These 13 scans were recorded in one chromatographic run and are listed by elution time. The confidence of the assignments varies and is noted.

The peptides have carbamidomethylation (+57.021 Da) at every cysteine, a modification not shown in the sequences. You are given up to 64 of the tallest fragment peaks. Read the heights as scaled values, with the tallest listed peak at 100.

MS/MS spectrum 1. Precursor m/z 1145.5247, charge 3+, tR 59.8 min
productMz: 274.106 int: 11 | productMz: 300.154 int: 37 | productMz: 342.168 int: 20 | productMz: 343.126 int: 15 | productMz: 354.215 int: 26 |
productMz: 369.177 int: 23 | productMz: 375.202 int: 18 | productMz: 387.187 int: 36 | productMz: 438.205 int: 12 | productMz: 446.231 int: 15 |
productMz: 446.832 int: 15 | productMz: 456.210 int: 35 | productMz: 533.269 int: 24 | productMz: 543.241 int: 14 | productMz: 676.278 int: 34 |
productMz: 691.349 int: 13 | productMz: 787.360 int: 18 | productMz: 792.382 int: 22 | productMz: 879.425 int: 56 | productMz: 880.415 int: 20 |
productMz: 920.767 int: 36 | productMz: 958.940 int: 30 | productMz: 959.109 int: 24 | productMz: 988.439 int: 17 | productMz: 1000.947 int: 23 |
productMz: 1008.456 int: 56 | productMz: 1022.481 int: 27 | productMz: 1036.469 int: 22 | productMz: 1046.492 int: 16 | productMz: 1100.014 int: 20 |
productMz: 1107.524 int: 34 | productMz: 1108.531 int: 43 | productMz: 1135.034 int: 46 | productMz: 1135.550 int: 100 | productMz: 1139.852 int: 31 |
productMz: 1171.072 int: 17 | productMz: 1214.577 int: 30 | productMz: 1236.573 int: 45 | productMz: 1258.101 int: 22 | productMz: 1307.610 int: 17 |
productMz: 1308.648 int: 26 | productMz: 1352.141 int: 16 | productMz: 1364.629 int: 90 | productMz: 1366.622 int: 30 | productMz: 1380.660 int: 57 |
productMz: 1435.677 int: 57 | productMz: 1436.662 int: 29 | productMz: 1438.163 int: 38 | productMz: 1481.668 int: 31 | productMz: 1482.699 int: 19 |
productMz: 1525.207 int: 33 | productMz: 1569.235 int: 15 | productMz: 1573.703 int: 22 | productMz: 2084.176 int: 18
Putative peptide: ADLSSSNGSTSSAPQ[Deamidated]KGGAGTHAGAEVESTSASAAER
How sure: 35%
Ions assigned: 300.154 -> b3 | 369.177 -> b4-H2O | 375.202 -> y3 | 387.187 -> b4 | 446.231 -> y4 | 456.210 -> b5-H2O | 533.269 -> y5 | 543.241 -> b6-H2O | 691.349 -> y7 | 792.382 -> y8 | 879.425 -> y9 | 1008.456 -> y10 | 1022.481 -> y22^2 | 1100.014 -> b25^2 | 1107.524 -> y11 | 1108.531 -> y11+i | 1135.550 -> y24^2 | 1139.852 -> precursor-NH3^3 | 1171.072 -> y25^2 | 1214.577 -> y26^2 | 1236.573 -> y12 | 1258.101 -> y27^2 | 1307.610 -> y13 | 1352.141 -> y29^2 | 1364.629 -> y14 | 1380.660 -> y30^2 | 1435.677 -> y15

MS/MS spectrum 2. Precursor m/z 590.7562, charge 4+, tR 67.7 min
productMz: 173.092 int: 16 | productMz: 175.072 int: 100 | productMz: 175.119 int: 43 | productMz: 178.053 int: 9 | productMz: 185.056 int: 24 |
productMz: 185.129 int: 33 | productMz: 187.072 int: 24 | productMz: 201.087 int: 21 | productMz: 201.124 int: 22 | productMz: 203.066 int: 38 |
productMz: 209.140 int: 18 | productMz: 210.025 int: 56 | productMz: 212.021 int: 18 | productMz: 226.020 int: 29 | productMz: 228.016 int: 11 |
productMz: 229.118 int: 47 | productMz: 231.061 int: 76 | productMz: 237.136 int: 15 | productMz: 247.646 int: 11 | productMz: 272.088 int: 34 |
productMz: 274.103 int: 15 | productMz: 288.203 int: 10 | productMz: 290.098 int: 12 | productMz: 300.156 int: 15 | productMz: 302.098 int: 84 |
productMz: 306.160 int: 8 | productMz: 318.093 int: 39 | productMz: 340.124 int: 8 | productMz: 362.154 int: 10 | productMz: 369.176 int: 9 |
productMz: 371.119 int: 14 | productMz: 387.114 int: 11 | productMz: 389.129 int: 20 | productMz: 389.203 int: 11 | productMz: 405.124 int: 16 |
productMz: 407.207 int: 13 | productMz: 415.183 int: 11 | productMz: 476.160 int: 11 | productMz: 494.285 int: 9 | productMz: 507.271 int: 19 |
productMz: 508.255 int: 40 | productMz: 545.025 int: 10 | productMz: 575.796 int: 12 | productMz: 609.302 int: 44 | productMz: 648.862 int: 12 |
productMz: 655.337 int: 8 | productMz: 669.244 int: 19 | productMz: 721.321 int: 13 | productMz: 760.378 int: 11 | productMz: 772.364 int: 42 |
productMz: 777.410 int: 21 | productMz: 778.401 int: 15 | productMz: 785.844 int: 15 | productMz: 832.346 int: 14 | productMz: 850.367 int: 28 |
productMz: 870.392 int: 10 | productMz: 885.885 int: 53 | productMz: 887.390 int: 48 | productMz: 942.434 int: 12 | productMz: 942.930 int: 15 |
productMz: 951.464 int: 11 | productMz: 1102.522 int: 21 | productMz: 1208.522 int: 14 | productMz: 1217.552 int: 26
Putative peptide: SSDDALAEESHDSKDYTTTMR isolated at M+1
How sure: 99%
Mods: none
Elemental formula: C94H147N27O42S
Theoretical neutral mass: 2357.9918 Da
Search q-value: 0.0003
Source protein: Uncharacterized protein (LtaPh_1415400, A0A640KCN8)
Organism: Leishmania tarentolae
Ions assigned: 175.072 -> b2 | 175.119 -> y1 | 272.088 -> b3-H2O | 290.098 -> b3 | 300.156 -> internal DAL | 302.098 -> internal DDA | 306.160 -> y2 | 318.093 -> internal SDD | 340.124 -> internal SHD | 387.114 -> b4-H2O | 389.129 -> internal SDDA | 405.124 -> b4 | 407.207 -> y3 | 415.183 -> internal DDAL | 476.160 -> b5 | 508.255 -> y4 | 609.302 -> y5 | 721.321 -> y12^2 | 772.364 -> y6 | 785.844 -> y13^2 | 850.367 -> y14^2 | 885.885 -> y15^2 | 887.390 -> y7 | 942.434 -> y16^2 | 942.930 -> y16^2+i | 1102.522 -> y9 | 1217.552 -> y10

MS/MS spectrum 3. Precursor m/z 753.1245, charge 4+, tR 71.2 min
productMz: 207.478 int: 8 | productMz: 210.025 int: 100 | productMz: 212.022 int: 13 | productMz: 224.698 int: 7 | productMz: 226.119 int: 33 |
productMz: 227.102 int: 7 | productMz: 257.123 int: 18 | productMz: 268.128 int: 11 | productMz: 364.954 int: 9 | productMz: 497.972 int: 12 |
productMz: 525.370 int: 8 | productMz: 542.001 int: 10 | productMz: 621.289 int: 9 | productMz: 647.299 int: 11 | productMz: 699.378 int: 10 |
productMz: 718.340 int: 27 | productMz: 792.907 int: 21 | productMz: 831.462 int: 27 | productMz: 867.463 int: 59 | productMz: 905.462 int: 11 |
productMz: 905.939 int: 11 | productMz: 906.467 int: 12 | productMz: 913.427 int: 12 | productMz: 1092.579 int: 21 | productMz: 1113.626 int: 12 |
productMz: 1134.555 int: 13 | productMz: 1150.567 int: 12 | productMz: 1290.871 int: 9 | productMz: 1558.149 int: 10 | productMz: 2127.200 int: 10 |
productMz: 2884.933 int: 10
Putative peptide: GKPM[Oxidation]PSPAMPSTPPTTYSAPQPASVHAASK isolated at M+2
How sure: 30%
Other contenders: GKPMPSPAM[Oxidation]PSTPPTTYSAPQPASVHAASK isolated at M+2 (confidence 30%)
Ions assigned, assuming the first: 621.289 -> internal PTTYSA | 699.378 -> y7 | 867.463 -> y9 | 905.462 -> y18^2 | 913.427 -> b9 | 1092.579 -> y11 | 1134.555 -> b12-CH4SO

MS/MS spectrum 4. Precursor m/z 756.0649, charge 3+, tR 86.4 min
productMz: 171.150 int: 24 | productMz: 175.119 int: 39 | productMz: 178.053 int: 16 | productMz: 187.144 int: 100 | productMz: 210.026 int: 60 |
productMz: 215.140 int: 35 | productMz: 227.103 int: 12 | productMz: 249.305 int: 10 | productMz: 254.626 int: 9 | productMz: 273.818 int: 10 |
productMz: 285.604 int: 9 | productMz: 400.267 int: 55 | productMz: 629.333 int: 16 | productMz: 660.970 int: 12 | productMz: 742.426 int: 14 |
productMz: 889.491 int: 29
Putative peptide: TLTGNNGRFSNTIFINDPKR isolated at M+1
How sure: 90%
Mods: none
Elemental formula: C98H157N31O31
Theoretical neutral mass: 2264.1662 Da
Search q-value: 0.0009
Source protein: Enoyl-CoA hydratase/isomerase domain-containing protein (LtaPh_3633800, A0A640KUU3)
Organism: Leishmania tarentolae
Ions assigned: 175.119 -> y1 | 187.144 -> a2 | 215.140 -> b2 | 400.267 -> y3 | 629.333 -> y5 | 742.426 -> y6 | 889.491 -> y7

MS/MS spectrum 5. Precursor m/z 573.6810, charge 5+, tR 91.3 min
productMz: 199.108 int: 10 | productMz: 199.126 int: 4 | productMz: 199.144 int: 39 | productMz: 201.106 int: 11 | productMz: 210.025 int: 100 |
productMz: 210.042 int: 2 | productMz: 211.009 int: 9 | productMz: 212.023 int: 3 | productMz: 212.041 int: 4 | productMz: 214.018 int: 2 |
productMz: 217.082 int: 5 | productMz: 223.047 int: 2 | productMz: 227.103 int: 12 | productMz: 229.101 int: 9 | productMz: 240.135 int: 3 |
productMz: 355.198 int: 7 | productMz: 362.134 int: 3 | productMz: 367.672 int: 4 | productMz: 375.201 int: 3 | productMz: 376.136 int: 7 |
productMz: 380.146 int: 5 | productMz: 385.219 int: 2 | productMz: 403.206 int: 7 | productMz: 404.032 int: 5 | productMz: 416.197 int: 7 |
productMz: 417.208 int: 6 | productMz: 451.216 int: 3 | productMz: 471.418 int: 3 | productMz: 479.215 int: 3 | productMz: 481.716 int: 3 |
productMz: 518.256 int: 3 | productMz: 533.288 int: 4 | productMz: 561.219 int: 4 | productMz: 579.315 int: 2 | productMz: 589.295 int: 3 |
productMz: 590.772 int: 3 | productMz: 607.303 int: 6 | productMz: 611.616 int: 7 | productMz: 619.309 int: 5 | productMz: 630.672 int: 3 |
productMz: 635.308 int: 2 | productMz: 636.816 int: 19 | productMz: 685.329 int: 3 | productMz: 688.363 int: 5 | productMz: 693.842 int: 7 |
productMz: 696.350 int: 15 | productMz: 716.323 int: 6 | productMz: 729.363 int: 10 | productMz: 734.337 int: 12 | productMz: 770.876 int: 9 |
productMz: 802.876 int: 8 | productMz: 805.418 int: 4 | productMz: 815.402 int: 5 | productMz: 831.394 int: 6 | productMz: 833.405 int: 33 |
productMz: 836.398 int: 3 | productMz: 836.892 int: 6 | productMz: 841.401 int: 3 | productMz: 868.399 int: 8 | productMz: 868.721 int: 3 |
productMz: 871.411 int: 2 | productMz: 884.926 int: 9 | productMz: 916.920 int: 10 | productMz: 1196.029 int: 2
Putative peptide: VVPEKYTDVPMM[Oxidation]ANPARHDYMNIR isolated at M+1
How sure: 85%
Other contenders: VVPEKYTDVPM[Oxidation]MANPARHDYMNIR isolated at M+1 (confidence 5%)
Mods: oxidation on M12
Elemental formula: C124H195N35O37S3
Theoretical neutral mass: 2862.3615 Da
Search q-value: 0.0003
Source protein: Uncharacterized protein (LtaPh_1015100, A0A640KAA9)
Organism: Leishmania tarentolae
Ions assigned, assuming the first: 199.144 -> b2 | 355.198 -> internal PEK | 362.134 -> internal YTD-H2O | 376.136 -> internal PMM[Oxidation] | 380.146 -> internal YTD | 385.219 -> y3-NH3 | 479.215 -> internal YTDV | 533.288 -> y4 | 561.219 -> internal PMM[Oxidation]AN | 611.616 -> y15^3 | 619.309 -> internal PEKYT | 636.816 -> y10^2 | 685.329 -> y11-NH3^2 | 693.842 -> y11^2 | 696.350 -> y5 | 729.363 -> y12^2 | 734.337 -> internal PEKYTD | 770.876 -> y13-CH4SO^2 | 802.876 -> y13^2 | 836.398 -> b15-NH3^2 | 868.399 -> y14^2 | 871.411 -> b16-H2O^2 | 884.926 -> y15-CH4SO^2 | 916.920 -> y15^2

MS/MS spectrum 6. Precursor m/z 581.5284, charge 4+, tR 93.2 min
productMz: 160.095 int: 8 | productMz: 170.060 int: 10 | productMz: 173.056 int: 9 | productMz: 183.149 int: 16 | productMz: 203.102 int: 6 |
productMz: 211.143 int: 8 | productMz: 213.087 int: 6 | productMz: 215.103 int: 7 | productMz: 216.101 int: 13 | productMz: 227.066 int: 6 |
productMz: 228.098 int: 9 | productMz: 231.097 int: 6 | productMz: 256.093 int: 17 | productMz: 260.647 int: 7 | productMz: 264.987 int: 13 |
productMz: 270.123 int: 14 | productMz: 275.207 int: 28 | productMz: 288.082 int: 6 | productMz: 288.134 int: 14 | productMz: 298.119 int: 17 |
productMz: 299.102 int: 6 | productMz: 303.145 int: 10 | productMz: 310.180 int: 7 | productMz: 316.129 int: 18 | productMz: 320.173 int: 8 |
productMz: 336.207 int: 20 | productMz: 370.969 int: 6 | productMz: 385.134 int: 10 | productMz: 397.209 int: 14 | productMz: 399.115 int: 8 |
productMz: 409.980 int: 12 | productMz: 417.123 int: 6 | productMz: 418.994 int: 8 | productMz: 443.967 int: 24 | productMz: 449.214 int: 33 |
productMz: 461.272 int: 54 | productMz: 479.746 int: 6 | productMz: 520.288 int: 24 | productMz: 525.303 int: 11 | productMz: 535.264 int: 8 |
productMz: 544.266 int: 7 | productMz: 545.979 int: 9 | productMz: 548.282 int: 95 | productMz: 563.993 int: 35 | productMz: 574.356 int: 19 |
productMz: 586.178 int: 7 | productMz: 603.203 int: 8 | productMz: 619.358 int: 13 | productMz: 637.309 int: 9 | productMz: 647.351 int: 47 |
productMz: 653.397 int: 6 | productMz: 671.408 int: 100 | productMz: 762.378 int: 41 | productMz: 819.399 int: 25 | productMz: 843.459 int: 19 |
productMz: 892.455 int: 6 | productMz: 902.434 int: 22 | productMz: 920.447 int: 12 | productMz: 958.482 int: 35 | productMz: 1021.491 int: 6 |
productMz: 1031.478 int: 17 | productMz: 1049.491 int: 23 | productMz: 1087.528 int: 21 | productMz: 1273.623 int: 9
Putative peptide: YREVVDGTEWEDGDPLGEKK isolated at M+1
How sure: 99%
Mods: none
Elemental formula: C101H152N26O37
Theoretical neutral mass: 2321.0812 Da
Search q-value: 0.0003
Source protein: Mitochondrial small ribosomal subunit Rsm22 (LtaPh_2403200, A0A640KIN5)
Organism: Leishmania tarentolae
Ions assigned: 173.056 -> internal DG | 183.149 -> internal PL-CO | 203.102 -> internal TE-CO | 211.143 -> internal PL | 213.087 -> internal DP | 215.103 -> internal VD | 231.097 -> internal TE | 275.207 -> y2 | 288.082 -> internal DGD | 288.134 -> internal EW-CO | 298.119 -> internal EW-H2O | 303.145 -> b2-NH3 | 316.129 -> internal EW | 320.173 -> b2 | 336.207 -> y6^2 | 385.134 -> internal DGDP | 397.209 -> internal PLGE | 417.123 -> internal EDGD | 449.214 -> b3 | 461.272 -> y4 | 479.746 -> y9^2 | 520.288 -> a4 | 525.303 -> internal PLGEK | 535.264 -> y10-H2O^2 | 544.266 -> y10^2 | 548.282 -> b4 | 574.356 -> y5 | 619.358 -> a5 | 637.309 -> y11^2 | 647.351 -> b5 | 653.397 -> y6-H2O | 671.408 -> y6 | 762.378 -> b6 | 819.399 -> b7 | 843.459 -> y8 | 892.455 -> a8 | 902.434 -> b8-H2O | 920.447 -> b8 | 958.482 -> y9 | 1021.491 -> a9 | 1031.478 -> b9-H2O | 1049.491 -> b9 | 1087.528 -> y10

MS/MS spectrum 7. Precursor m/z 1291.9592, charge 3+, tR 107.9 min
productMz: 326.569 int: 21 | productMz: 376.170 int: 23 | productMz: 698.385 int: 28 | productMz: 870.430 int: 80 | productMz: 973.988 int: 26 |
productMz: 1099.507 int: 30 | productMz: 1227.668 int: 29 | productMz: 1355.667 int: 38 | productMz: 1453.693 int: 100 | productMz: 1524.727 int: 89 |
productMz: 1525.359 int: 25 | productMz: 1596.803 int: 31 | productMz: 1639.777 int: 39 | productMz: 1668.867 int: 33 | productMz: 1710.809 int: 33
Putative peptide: LEAIRDGDTAALELQAHAASQADAPVSAGHEAAMQAER isolated at M+2
How sure: 85%
Mods: none
Elemental formula: C160H259N51O59S
Theoretical neutral mass: 3870.8555 Da
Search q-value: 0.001
Source protein: Kinteoplast poly(A) polymerase complex 1 subunit (LtaPh_3228700, A0A640KPE5)
Organism: Leishmania tarentolae
Ions assigned: 698.385 -> b6 | 870.430 -> b8 | 973.988 -> b19^2 | 1099.507 -> y10 | 1355.667 -> b13 | 1453.693 -> y14 | 1524.727 -> y15 | 1596.803 -> b15 | 1639.777 -> y16 | 1710.809 -> y17

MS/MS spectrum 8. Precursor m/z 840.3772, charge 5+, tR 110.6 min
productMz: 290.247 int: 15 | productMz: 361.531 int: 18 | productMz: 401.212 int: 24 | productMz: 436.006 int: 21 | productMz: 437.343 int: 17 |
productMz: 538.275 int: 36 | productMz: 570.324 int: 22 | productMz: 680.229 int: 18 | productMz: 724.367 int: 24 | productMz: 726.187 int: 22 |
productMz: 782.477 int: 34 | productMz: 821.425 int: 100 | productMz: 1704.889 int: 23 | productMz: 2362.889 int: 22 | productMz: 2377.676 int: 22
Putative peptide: LVAQEKLPFSYTAEKEEADMDDDTDGDNDMPSVHEPR isolated at M+3
How sure: 60%
Ions assigned: 401.212 -> y3 | 538.275 -> y4 | 724.367 -> y6 | 782.477 -> b7 | 821.425 -> y7

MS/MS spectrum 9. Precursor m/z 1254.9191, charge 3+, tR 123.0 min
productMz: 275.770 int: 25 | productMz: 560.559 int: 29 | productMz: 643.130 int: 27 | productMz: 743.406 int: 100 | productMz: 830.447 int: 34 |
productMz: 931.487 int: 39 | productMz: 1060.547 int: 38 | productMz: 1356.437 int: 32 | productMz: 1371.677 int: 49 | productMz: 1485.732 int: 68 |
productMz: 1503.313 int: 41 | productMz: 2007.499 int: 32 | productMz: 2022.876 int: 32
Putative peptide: AAAM[Oxidation]GAQQEAHFEQQAMFAELGGPGGTGATSPPLSSSR isolated at M+1
How sure: 30%
Other contenders: AAAMGAQQEAHFEQQAM[Oxidation]FAELGGPGGTGATSPPLSSSR isolated at M+1 (confidence 30%)
Ions assigned, assuming the first: 743.406 -> y7 | 931.487 -> y9 | 1371.677 -> y15 | 1485.732 -> y17

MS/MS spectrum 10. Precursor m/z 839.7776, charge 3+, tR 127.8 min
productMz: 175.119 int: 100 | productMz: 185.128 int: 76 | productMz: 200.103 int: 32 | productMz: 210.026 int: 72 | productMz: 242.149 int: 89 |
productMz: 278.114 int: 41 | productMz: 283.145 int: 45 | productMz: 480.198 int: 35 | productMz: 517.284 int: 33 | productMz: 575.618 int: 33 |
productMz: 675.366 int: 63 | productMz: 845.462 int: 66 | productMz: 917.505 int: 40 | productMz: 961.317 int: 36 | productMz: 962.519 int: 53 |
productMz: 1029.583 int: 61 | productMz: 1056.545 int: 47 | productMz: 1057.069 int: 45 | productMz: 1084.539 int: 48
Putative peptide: AIGYGMPAARVDGLDALAVYHTVR isolated at M+1
How sure: 90%
Mods: none
Elemental formula: C112H178N32O32S
Theoretical neutral mass: 2515.3006 Da
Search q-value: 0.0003
Source protein: 2-oxoisovalerate dehydrogenase subunit alpha (LtaPh_2116300, A0A640KG17)
Organism: Leishmania tarentolae
Ions assigned: 175.119 -> y1 | 185.128 -> b2 | 242.149 -> b3 | 278.114 -> internal GYG | 675.366 -> y5 | 845.462 -> y7 | 962.519 -> y18^2 | 1029.583 -> y9 | 1056.545 -> y20^2

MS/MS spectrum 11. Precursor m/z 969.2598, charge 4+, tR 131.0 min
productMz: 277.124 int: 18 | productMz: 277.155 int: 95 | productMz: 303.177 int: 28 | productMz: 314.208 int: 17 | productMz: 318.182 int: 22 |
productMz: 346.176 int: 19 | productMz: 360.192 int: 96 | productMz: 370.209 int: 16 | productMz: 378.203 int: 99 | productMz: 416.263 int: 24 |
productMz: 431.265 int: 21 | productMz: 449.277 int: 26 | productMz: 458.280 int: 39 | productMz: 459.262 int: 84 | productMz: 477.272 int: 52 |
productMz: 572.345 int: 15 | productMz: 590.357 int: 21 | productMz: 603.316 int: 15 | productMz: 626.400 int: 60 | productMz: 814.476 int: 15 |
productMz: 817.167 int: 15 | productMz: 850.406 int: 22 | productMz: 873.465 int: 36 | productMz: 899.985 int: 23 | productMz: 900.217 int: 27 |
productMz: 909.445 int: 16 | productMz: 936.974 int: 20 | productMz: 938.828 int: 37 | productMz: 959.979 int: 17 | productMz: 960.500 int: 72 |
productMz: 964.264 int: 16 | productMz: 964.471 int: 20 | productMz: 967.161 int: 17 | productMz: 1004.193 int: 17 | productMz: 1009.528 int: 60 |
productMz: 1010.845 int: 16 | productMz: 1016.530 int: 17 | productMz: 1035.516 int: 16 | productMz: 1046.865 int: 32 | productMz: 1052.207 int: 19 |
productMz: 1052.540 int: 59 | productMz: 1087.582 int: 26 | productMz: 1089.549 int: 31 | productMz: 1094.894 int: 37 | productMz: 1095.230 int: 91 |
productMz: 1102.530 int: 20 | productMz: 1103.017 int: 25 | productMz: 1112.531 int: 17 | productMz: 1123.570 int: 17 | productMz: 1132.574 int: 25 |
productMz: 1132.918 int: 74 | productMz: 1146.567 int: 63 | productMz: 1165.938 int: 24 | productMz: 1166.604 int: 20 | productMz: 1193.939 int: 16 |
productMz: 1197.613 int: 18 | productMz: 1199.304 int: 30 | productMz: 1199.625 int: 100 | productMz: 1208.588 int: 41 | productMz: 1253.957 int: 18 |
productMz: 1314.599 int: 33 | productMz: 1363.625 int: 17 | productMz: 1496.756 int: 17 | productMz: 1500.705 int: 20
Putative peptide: IYTVIQQPDHQRTEMLYQAWLGGLDRPYVRPK isolated at M+2
How sure: 85%
Mods: none
Elemental formula: C176H271N49O48S
Theoretical neutral mass: 3870.9992 Da
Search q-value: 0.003
Source protein: Uncharacterized protein (LtaPh_1513400, A0A640KIL4)
Organism: Leishmania tarentolae
Ions assigned: 277.155 -> b2 | 314.208 -> internal TVI | 360.192 -> b3-H2O | 370.209 -> internal IQQ | 378.203 -> b3 | 449.277 -> a4 | 458.280 -> y7^2 | 459.262 -> b4-H2O | 477.272 -> b4 | 590.357 -> b5 | 938.828 -> y23^3 | 964.264 -> precursor-H2O^4 | 1009.528 -> y25^3 | 1052.207 -> y26^3 | 1052.540 -> y26^3+i | 1094.894 -> y27^3 | 1095.230 -> y27^3+i | 1199.304 -> y30^3

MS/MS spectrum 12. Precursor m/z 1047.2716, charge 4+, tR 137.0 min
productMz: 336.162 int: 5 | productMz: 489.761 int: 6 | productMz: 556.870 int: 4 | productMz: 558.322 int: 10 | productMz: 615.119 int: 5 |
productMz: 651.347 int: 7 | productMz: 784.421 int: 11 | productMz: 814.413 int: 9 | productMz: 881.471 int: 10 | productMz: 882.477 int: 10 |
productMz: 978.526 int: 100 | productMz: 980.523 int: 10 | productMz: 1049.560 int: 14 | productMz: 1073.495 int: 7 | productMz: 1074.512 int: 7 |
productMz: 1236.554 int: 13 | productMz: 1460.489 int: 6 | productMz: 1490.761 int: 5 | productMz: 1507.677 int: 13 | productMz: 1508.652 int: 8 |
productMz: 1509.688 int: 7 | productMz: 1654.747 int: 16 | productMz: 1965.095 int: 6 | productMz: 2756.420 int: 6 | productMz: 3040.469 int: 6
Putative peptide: HLLSAEYSDGYAAEFPLPVNCVTDATSLLAPPPEPVQSK isolated at M+2
How sure: 90%
Mods: only the fixed ones
Elemental formula: C188H287N45O61S
Theoretical neutral mass: 4183.0460 Da
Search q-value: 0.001
Source protein: tRNA/rRNA methyltransferase SpoU type domain-containing protein (LtaPh_2418100, A0A640KIY7)
Organism: Leishmania tarentolae
Ions assigned: 489.761 -> y9^2 | 558.322 -> y5 | 651.347 -> b6 | 784.421 -> y7 | 814.413 -> b7 | 881.471 -> y8 | 882.477 -> y8+i | 978.526 -> y9 | 1049.560 -> y10 | 1073.495 -> b10 | 1236.554 -> b11 | 1507.677 -> b14 | 1654.747 -> b15

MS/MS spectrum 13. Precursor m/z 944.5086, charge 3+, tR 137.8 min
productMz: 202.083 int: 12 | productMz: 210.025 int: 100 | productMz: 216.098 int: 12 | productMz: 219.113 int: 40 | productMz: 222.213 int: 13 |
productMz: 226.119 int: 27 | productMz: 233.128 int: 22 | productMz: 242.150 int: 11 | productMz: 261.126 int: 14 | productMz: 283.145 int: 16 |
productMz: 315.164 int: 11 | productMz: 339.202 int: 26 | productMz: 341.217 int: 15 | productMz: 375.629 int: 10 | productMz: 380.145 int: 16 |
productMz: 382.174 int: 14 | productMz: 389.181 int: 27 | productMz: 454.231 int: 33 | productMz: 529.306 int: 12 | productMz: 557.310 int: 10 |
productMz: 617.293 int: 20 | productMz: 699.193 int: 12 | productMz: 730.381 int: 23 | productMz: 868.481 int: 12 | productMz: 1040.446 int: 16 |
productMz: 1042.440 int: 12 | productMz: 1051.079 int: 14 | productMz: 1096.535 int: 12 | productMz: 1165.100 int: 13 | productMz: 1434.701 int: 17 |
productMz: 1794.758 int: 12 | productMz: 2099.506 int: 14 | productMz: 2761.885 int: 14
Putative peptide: YPQIDLIHDFLGLN[Deamidated]VVSGYRPSLGR isolated at M+1
How sure: 60%
Other contenders: YPQIDLIHDFLGLNVVSGYRPSLGR isolated at M+2 (confidence 30%)
Source protein: Uncharacterized protein (LtaPh_3032500, A0A640KPI4)
Organism: Leishmania tarentolae
Ions assigned, assuming the first: 233.128 -> a2 | 261.126 -> b2 | 339.202 -> internal PQI | 389.181 -> b3 | 454.231 -> internal PQID | 529.306 -> y5 | 617.293 -> b5 | 730.381 -> b6 | 868.481 -> y16^2 | 1051.079 -> y19^2 | 1165.100 -> y21^2

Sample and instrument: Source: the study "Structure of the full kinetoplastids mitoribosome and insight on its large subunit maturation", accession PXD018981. Species listed for the study: Leishmania tarentolae and Trypanosoma cruzi cruzi. Digestion protease: trypsin. How were the spectra acquired? On Q Exactive, using HCD.